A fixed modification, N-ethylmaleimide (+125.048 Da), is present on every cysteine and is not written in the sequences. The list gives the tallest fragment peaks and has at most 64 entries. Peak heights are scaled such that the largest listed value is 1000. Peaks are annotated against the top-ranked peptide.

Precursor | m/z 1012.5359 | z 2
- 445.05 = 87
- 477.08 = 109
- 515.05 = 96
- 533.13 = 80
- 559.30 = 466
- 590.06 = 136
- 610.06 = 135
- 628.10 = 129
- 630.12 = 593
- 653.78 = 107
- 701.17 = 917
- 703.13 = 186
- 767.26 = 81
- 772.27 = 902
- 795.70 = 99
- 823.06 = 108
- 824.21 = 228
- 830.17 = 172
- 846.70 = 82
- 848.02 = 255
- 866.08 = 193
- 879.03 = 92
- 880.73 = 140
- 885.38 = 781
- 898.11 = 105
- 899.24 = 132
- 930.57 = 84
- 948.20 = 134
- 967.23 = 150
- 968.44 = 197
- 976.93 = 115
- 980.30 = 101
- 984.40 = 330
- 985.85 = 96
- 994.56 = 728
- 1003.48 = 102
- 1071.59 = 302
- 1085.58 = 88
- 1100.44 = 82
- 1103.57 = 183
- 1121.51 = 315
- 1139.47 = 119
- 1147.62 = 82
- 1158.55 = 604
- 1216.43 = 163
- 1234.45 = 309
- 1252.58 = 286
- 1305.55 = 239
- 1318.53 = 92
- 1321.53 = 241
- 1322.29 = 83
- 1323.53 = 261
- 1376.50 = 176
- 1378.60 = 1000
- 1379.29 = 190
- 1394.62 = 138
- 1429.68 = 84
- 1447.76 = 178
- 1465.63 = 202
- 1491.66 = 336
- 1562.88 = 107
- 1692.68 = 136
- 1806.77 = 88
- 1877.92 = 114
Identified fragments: 445.05 = y4, 515.05 = b6-H2O, 533.13 = b6, 559.30 = y5, 628.10 = b7-H2O, 630.12 = y6, 701.17 = y7, 703.13 = b8, 772.27 = y8, 885.38 = y9, 984.40 = y10, 1003.48 = precursor-H2O²⁺, 1071.59 = y11, 1139.47 = b12, 1158.55 = y12, 1234.45 = b13-H2O, 1252.58 = b13, 1305.55 = b14-H2O, 1321.53 = y13, 1323.53 = b14, 1376.50 = b15-H2O, 1378.60 = y14, 1394.62 = b15, 1465.63 = b16, 1491.66 = y15, 1692.68 = b18, 1806.77 = b19, 1877.92 = b20
Best match: SSVSTAIGYSSVLAAANLNAK (secure)
PTMs: none; Calculated mass: 2023.0586 Da; Error: -0.7 ppm; Explained intensity: 63%; Bonds covered: 15 of 20; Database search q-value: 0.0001; Neutral mass: 2023.057 Da; Residues whose order the peaks leave open: S1-A6

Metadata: enzyme=trypsin. The spectra come from Orbitrap Fusion Lumos, and fragmentation was by CID. Fragment tolerance: 0.5 m/z.